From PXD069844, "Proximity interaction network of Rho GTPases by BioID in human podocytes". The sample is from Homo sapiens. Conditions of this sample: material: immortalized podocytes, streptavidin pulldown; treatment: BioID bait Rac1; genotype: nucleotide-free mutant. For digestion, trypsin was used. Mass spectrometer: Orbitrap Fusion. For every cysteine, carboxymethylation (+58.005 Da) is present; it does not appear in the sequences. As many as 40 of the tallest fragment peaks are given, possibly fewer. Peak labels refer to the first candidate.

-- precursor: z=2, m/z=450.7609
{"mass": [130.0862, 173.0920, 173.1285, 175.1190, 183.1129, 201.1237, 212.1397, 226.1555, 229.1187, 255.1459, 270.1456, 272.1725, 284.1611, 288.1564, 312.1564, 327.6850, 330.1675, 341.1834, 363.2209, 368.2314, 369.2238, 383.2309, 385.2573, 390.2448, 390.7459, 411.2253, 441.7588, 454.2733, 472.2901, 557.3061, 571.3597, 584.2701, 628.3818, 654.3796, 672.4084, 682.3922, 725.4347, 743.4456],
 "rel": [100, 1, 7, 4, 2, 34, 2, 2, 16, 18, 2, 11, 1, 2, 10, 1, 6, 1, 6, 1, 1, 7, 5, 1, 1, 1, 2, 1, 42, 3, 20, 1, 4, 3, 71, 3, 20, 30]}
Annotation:
175.12 y1
272.17 y2
472.29 y4
571.36 y5
672.41 y6
229.12 b2
330.17 b3
255.15 y2-NH3
454.27 y4-H2O
312.16 b3-H2O
411.23 b4-H2O
201.12 a2
441.76 precursor-H2O++
Top candidate: IDTVLSPR (moderate, 70%) / IDVTLSPR (very weak, 5%) / another sequence or form (very weak, 25%)
Measured neutral mass: 899.507 Da